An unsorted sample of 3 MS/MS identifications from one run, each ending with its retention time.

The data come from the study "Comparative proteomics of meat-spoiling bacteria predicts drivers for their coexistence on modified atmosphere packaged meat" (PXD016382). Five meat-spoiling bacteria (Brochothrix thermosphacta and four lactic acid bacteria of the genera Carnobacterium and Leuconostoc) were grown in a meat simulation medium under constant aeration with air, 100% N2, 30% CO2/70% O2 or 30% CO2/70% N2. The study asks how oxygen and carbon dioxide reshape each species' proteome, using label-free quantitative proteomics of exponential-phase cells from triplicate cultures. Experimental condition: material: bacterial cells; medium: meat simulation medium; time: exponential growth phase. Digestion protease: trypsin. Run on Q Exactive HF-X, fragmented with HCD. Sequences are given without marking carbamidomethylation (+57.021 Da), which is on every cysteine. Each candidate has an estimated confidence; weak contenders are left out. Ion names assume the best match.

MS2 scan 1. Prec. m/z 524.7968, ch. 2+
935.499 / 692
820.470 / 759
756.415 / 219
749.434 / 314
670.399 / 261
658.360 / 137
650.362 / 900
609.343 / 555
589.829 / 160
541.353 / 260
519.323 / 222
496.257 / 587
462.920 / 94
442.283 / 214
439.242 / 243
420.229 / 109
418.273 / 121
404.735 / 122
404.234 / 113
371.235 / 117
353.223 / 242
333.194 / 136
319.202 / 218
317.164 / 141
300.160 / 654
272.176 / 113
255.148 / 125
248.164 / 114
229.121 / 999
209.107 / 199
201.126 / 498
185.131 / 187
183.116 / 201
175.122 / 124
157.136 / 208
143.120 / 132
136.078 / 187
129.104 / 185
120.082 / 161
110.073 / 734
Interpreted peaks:
* 248.164 = y2+ +TK
* 319.202 = y3+ +A
* 418.273 = y4+ +V
* 519.323 = y5+ +T
* 650.362 = y6+ +M
* 749.434 = y7+ +V
* 820.470 = y8+ +A
* 935.499 = y9+ +D
* 229.121 = b2+ +ID
* 300.160 = b3+ +A
* 129.104 = y1-H2O+
* 201.126 = a2+
Match: IDAVMTVATK (high)
RT: 40.7 min

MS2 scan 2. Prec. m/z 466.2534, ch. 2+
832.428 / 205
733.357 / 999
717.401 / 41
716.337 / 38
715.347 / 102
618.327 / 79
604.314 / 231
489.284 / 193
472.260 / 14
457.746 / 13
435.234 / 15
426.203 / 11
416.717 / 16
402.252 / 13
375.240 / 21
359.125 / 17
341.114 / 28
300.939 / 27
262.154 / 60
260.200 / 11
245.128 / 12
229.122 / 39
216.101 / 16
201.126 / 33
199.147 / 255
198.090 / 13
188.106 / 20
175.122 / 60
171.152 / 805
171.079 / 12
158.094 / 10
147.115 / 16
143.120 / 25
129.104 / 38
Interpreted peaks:
* 175.122 = y1+ +R
* 262.154 = y2+ +S
* 375.240 = y3+ +L
* 489.284 = y4+ +N
* 604.314 = y5+ +D
* 733.357 = y6+ +E
* 832.428 = y7+ +V
* 416.717 = y7++
* 199.147 = b2+ +VV
* 158.094 = y1-NH3+
* 245.128 = y2-NH3+
* 472.260 = y4-NH3+
* 715.347 = y6-H2O+
* 716.337 = y6-NH3+
* 171.152 = a2+
* 201.126 = int(LS)
* 229.122 = int(VE)
* 341.114 = int(EDN-H2O)
* 359.125 = int(EDN)
Match: VVEDNLSR (high)
RT: 28.4 min

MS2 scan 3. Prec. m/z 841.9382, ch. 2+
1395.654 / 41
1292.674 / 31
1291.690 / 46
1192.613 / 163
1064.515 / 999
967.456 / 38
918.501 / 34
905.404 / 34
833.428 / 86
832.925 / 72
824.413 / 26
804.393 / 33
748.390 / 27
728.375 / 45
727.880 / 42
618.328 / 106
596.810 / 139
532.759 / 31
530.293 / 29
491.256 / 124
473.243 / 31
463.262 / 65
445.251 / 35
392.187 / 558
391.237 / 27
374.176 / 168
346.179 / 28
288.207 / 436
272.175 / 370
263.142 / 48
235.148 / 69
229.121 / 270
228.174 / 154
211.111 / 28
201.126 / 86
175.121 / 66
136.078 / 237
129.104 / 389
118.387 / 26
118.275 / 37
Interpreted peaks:
* 175.121 = y1+ +R
* 288.207 = y2+ +I
* 618.328 = y5+ +TND
* 804.393 = y7+ +AD
* 967.456 = y8+ +Y
* 1064.515 = y9+ +P
* 532.759 = y9++
* 1192.613 = y10+ +K
* 596.810 = y10++
* 1291.690 = y11+ +V
* 727.880 = y12++ +Y
* 229.121 = b2+ +EV
* 392.187 = b3+ +Y
* 491.256 = b4+ +V
* 1395.654 = b12+
* 211.111 = b2-H2O+
* 374.176 = b3-H2O+
* 473.243 = b4-H2O+
* 201.126 = a2+
* 463.262 = a4+
* 832.925 = precursor-H2O++
* 833.428 = precursor-NH3++
* 228.174 = int(VK)
* 235.148 = int(VY-CO)
* 263.142 = int(VY)
* 391.237 = int(YVK)
* 136.078 = immonium Y
* 728.375 = y12++ 13C
Match: EVYVKPYADTNDIR (high)
RT: 38.3 min